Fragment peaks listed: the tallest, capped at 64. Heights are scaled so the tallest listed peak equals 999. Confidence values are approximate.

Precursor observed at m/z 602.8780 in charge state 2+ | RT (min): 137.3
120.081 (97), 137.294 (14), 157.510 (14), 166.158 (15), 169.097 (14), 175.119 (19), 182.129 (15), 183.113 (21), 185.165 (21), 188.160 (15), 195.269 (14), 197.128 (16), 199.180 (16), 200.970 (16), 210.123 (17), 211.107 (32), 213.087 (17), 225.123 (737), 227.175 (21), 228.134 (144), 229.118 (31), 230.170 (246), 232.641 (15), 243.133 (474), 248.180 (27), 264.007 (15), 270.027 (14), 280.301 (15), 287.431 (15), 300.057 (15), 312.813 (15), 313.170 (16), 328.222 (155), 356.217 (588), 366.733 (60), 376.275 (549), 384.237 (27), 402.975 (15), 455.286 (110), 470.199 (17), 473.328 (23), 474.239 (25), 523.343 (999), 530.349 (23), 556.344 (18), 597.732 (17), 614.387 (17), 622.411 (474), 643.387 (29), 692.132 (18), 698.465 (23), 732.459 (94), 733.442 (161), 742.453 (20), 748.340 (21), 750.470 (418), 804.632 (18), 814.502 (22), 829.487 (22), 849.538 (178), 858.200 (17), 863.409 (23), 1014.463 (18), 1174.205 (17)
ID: (ac)-SLLVQVFK(tmt) (confidence 0.99)
Modifications: acetylation on the N-terminus and a TMT 6/10/11-plex tag on K8 | Formula: C55[13C]4H98N11[15N]O14 | Calculated mass: 1203.7430 Da | Share of listed intensity explained: 86% | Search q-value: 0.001 | Taxon: Drosophila melanogaster
Marked peaks: [(120.081, "imm F"), (199.180, "internal LL-28"), (225.123, "b2-18"), (227.175, "internal LL"), (228.134, "internal VQ"), (230.170, "tag ion"), (243.133, "b2"), (328.222, "a3"), (356.217, "b3"), (376.275, "y1"), (455.286, "b4"), (523.343, "y2"), (622.411, "y3"), (732.459, "y4-18"), (733.442, "y4-17"), (750.470, "y4"), (829.487, "b7"), (849.538, "y5")]

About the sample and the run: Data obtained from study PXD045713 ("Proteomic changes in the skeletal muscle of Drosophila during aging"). The sample was taken from Drosophila melanogaster. Conditions of this sample: run type: fraction series; strain: w1118; material: thorax (skeletal muscle), male; mixed conditions: age 1 week and 8 weeks; fraction: 9. The peptides come from proteins digested with trypsin. How were the spectra acquired? On Orbitrap Fusion, using HCD.